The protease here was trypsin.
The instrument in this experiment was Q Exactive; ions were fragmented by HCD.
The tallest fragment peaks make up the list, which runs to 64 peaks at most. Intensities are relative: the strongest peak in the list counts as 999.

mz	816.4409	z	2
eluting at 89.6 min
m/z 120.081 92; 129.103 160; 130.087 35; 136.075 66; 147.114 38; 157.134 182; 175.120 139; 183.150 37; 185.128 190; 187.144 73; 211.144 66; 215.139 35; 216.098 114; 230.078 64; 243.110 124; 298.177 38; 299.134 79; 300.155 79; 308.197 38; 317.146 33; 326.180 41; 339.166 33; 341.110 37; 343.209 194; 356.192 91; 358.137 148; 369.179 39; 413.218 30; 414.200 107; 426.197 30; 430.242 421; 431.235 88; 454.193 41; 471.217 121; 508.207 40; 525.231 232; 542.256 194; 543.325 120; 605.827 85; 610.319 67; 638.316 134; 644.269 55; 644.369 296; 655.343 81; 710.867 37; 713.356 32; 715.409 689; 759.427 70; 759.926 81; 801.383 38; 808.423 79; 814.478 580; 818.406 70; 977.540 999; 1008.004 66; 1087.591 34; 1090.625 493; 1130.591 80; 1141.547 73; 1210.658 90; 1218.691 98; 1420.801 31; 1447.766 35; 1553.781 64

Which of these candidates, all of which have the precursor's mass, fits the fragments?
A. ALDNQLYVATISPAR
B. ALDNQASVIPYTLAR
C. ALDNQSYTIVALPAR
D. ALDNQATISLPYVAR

The answer is ALDNQLYVATISPAR, option A.

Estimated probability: 99%
Explained peaks:
y1: 175.120
y3: 343.209
y4: 430.242
y5: 543.325
y6: 644.369
y7: 715.409
y8: 814.478
y9: 977.540
y10: 1090.625
y11: 1218.691
y13: 1447.766
b2: 185.128
b3: 300.155
b4: 414.200
b5: 542.256
b6: 655.343
b7: 818.406
y3-NH3: 326.180
y4-NH3: 413.218
b5-NH3: 525.231
b6-NH3: 638.316
b7-NH3: 801.383
a2: 157.134
internal TI-CO: 187.144
internal TI: 215.139
internal DN: 230.078
internal NQ: 243.110
internal ISP: 298.177
internal NQL: 356.192
internal DNQ: 358.137
internal LDNQ: 471.217
imm(Y): 136.075